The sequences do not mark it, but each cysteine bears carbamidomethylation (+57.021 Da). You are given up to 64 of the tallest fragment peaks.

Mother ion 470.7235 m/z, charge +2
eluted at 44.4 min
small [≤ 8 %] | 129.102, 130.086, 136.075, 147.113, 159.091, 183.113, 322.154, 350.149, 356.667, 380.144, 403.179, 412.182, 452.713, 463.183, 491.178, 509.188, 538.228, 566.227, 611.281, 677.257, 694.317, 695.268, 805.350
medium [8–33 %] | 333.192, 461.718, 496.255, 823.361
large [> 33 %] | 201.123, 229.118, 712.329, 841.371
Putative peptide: VETDYWK (prob. 99%)
Molecular formula: C44H61N9O14
Precursor mass error: -1.4 ppm
Share of listed intensity explained: 96%
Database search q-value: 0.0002
Protein match: Pre-mRNA-splicing factor cwf3 (cwf3, Q9P7R9)
Precursor neutral mass: 939.432 Da
Order taken from the database: none
Interpreted peaks:
  147.113 y1
  333.192 y2
  496.255 y3
  611.281 y4
  712.329 y5
  356.667 y5^2+
  841.371 y6
  229.118 b2
  129.102 y1-18
  130.086 y1-17
  694.317 y5-18
  823.361 y6-18
  412.182 y6-18^2+
  201.123 a2
  461.718 parent-18^2+
  322.154 int. YW-28
  350.149 int. YW
  380.144 int. TDY
  509.188 int. ETDY
  566.227 int. TDYW
  136.075 immonium Y
  159.091 immonium W

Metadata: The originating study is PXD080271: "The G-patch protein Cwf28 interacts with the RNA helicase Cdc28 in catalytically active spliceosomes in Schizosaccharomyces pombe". Species of origin: Schizosaccharomyces pombe. Protease used: trypsin. Measured on LTQ Orbitrap Elite (HCD).